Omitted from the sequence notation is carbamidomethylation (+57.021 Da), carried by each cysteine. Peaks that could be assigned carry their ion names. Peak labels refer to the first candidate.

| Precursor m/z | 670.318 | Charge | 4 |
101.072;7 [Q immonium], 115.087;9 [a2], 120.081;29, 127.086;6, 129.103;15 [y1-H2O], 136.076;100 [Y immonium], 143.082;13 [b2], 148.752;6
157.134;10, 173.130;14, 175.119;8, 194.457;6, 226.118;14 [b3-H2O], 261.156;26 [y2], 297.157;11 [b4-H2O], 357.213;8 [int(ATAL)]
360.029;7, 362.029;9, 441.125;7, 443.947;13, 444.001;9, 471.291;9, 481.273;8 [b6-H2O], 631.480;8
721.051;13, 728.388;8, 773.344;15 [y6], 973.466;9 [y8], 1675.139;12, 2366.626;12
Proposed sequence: AATALALYNDSEEDLQTVADYYNK [weak, 60%]; else other [weak, 40%]
Precursor neutral mass: 2677.243 Da

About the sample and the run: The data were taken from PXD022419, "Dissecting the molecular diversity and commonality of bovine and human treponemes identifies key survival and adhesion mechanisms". Recorded for this sample: material: cell pellet. Digestion enzyme: trypsin. These spectra were measured on Q Exactive.